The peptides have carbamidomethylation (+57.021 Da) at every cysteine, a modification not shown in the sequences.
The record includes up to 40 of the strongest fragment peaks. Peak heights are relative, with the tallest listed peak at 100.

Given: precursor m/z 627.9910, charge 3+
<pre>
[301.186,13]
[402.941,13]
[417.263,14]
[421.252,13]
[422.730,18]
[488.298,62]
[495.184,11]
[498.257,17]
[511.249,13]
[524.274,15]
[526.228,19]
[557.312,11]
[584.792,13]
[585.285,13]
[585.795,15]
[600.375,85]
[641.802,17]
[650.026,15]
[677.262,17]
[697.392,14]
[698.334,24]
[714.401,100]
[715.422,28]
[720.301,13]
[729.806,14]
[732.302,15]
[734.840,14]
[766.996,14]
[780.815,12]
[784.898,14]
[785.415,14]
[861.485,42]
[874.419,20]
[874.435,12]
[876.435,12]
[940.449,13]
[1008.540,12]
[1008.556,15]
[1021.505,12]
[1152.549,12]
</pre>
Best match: RFLAPECFFNPSVIGK [0.90]
Mods: only the fixed ones; Chemical formula: C88H132N22O22S; Error: -5.1 ppm; Intensity explained: 52%; Backbone bonds with an ion: 7 of 15; Protein: Actin, cytoplasmic 2 (NEF87_003313, A0ABY6HUK8); Position in protein: 257-272; Residues whose order the peaks leave open: R1-L3, P5-E6, P11-K16
Matched peaks: 417.26: b3, 422.73: y8-NH3^2, 488.30: b4, 511.25: b8^2, 584.79: b9^2, 600.38: y6, 641.80: b10^2, 697.39: y7-NH3, 714.40: b6, 861.49: y8, 874.42: b7, 1008.56: y9, 1021.51: b8

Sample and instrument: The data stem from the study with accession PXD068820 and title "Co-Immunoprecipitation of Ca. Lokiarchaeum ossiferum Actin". Biological source: Candidatus Lokiarchaeum ossiferum. Digestion protease: trypsin. Tandem mass spectra were obtained on timsTOF HT.